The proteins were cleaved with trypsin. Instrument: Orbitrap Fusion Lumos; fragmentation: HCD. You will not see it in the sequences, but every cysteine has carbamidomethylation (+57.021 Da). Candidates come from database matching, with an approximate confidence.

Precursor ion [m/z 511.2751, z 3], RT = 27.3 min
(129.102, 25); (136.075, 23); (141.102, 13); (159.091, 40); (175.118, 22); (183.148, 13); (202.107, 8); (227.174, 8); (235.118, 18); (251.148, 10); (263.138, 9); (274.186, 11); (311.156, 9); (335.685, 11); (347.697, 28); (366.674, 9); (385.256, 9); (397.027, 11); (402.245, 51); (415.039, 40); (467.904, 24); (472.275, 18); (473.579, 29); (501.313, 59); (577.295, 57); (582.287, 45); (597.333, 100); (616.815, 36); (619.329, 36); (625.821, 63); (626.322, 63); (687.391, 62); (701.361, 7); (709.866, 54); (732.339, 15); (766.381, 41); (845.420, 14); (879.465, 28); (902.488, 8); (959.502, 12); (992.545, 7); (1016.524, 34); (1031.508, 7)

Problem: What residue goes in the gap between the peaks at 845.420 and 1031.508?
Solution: Observed difference: 186.088. Matching residue: tryptophan (W). Residue mass: 186.079.

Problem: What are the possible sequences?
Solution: LPAPHGGSQWVQVR
Probability: 0.99

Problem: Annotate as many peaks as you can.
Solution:
626.322,y11++ isotope
625.821,y11++
687.391,y5
501.313,y4
577.295,y10++
709.866,y13++
402.245,y3
159.091,imm W
616.815,y11-H2O++
1016.524,y9
473.579,y13+++
175.118,y1
235.118,internal PH
845.420,b9
183.148,a2
959.502,y8
335.685,y5-NH3++
274.186,y2
902.488,y7
1031.508,b10